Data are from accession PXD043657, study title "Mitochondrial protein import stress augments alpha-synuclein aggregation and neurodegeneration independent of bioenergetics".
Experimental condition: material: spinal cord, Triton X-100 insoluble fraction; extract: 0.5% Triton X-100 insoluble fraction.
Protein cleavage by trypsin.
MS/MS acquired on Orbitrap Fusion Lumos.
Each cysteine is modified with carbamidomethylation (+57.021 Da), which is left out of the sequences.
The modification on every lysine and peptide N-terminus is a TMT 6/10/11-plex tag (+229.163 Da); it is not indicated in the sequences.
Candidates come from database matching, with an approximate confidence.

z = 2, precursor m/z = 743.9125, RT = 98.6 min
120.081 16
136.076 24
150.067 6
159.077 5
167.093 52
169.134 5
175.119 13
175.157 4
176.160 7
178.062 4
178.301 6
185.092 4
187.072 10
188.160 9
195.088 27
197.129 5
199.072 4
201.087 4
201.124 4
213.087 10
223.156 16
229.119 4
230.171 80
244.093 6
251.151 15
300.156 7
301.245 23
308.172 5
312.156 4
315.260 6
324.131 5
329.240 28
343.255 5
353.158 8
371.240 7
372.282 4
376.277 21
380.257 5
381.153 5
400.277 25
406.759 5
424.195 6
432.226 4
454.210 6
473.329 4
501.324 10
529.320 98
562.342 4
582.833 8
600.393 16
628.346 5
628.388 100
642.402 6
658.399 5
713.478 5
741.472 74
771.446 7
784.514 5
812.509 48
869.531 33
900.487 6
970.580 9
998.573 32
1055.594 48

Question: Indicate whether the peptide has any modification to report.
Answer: None to report.

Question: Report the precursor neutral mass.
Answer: Applying (m/z − 1.00728) × 2 yields 1485.810 Da.

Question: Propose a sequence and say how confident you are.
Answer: VAEVLAGEGHLY
Confidence: 99%

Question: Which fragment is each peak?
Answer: 628.39 = b4, 529.32 = b3, 230.17 = tag ion, 741.47 = b5, 167.09 = internal GH-CO, 812.51 = b6, 1055.59 = b9, 869.53 = b7, 998.57 = b8, 329.24 = b1, 195.09 = internal GH, 400.28 = b2, 136.08 = immonium Y, 301.25 = a1, 600.39 = a4, 223.16 = internal HL-CO, 251.15 = internal HL, 187.07 = internal GE, 501.32 = a3, 970.58 = a8, 300.16 = internal AEV, 244.09 = internal GEG, 159.08 = internal GE-CO, 713.48 = a5, 308.17 = internal GHL, 784.51 = a6, 324.13 = internal EGH, 381.15 = internal GEGH, 229.12 = internal EV, 201.12 = internal EV-CO, 372.28 = a2, 201.09 = internal AE, 432.23 = y3

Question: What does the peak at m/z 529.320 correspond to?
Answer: The signal at m/z 529.320 corresponds to b3, namely the first 3 residues (VAE), charge 1+.

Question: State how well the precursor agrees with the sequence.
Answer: The m/z should be 743.9088 in theory, so the error is +5.0 ppm.